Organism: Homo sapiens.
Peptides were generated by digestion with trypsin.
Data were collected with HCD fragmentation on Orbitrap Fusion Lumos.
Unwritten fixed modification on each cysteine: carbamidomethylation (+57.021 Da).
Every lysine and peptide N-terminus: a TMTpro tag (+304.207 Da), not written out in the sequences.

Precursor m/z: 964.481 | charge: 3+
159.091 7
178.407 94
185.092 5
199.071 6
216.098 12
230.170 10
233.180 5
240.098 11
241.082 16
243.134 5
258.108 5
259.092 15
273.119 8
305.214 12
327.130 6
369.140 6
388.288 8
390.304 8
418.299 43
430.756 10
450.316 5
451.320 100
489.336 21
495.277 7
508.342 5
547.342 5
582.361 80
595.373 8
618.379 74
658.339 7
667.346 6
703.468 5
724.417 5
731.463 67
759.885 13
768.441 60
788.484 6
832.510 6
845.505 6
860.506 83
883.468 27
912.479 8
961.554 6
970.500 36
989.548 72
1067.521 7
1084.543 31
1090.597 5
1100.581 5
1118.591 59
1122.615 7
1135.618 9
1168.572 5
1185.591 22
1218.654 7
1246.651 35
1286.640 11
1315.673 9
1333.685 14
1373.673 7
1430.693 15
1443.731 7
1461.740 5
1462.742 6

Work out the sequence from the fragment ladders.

The precursor appears at m/z 964.481 with charge 3+; its neutral mass is 2890.421 Da.

In the y series, reading runs from the C-terminus and begins at water plus a proton (19.018):
y1 451.320: +432.302 = K(+304.21)
y2 582.361: +131.041 = M
y3 768.441: +186.080 = W
y4 883.468: +115.027 = D
y5 970.500: +87.032 = S
y6 1084.543: +114.043 = N
y7 1185.591: +101.048 = T
y8 1286.640: +101.049 = T
y9 1373.673: +87.033 = S
y10 1430.693: +57.020 = G
Taking the last y ion from MH+ leaves 1460.74 = residues not identified by this step

b ions, from the N-terminus, starting at a proton (1.007):
b1 418.299: +417.292 = L/I with the terminal +304.21
b2 489.336: +71.037 = A
b3 618.379: +129.043 = E
b4 731.463: +113.084 = L/I
b5 860.506: +129.043 = E
b6 989.548: +129.042 = E
b7 1118.591: +129.043 = E
b8 1246.651: +128.060 = Q
b9 1333.685: +87.034 = S
b10 1461.740: +128.055 = Q

The matched sequence, IAELEEEQSQGSTTNSDWMK, has a theoretical mass of 2890.415 Da. The ladders do not distinguish L from I.

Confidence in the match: 0.99
Ion assignments: 159.091: imm(W), 216.098: internal QS, 240.098: internal EQ-H2O, 241.082: internal EE-H2O, 243.134: internal EL, 258.108: internal EQ, 259.092: internal EE, 273.119: internal SQG, 305.214: intact tag, 390.304: a1, 418.299: b1, 451.320: y1, 489.336: b2, 582.361: y2, 618.379: b3, 703.468: a4, 731.463: b4, 768.441: y3, 832.510: a5, 860.506: b5, 883.468: y4, 961.554: a6, 970.500: y5, 989.548: b6, 1067.521: y6-NH3, 1084.543: y6, 1090.597: a7, 1100.581: b7-H2O, 1118.591: b7, 1168.572: y7-NH3, 1185.591: y7, 1218.654: a8, 1246.651: b8, 1286.640: y8, 1315.673: b9-H2O, 1333.685: b9, 1373.673: y9, 1430.693: y10, 1443.731: b10-H2O, 1461.740: b10, 1462.742: b10 13C